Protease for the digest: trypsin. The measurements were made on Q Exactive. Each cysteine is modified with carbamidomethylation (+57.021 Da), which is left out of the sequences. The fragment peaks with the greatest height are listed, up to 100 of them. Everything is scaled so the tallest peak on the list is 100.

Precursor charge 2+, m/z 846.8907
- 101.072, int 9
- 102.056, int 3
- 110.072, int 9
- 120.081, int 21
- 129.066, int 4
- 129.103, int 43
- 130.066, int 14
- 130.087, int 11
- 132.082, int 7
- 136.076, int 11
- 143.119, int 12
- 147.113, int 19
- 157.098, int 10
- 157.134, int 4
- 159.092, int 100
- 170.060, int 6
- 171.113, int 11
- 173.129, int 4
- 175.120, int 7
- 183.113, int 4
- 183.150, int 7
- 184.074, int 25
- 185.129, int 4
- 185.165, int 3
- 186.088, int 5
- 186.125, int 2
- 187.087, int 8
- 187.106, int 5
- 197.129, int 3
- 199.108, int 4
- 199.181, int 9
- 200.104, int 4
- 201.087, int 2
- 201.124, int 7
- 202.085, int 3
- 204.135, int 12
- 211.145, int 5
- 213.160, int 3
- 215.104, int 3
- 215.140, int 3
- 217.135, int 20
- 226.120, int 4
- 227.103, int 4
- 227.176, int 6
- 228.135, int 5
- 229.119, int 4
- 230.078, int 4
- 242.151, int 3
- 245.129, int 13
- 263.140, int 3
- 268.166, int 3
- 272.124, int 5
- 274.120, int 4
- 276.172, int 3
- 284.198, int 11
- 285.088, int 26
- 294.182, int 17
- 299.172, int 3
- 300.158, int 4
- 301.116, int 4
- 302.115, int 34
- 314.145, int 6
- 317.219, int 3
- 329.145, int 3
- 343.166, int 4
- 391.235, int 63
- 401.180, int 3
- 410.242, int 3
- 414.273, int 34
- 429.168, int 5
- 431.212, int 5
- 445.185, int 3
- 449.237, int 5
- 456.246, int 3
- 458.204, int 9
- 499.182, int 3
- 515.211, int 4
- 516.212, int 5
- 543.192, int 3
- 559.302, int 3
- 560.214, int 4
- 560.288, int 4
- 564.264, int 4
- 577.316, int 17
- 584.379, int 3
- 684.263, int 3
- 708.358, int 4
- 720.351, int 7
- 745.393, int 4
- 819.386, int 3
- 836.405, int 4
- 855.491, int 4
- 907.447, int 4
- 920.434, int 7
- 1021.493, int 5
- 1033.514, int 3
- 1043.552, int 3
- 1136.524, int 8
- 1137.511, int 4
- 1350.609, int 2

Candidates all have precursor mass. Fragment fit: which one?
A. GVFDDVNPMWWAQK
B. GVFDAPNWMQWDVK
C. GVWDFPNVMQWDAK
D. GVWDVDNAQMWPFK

D fits best. In terms of matched b and y ions, the counts are 2 for A, 2 for B, 4 for C and 12 for D.

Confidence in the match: confident
Interpreted peaks: imm(W) = 159.092; y3 = 391.235; a2 = 129.103; imm(F) = 120.081; y1 = 147.113; y4 = 577.316; y2 = 294.182; y1-NH3 = 130.087; b2 = 157.098; b4 = 458.204; imm(Q) = 101.072; y9 = 1136.524; NAQ internal = 314.145; y8 = 1021.493; WDVD internal = 516.212; WPF internal = 431.212; y4-NH3 = 560.288; y5 = 708.358; y7 = 907.447; DNA internal = 301.116; y6 = 836.405; y4-H2O = 559.302; VDN internal = 329.145; NAQM internal = 445.185; y2-H2O = 276.172; VWD internal = 401.180; y6-NH3 = 819.386; y11 = 1350.609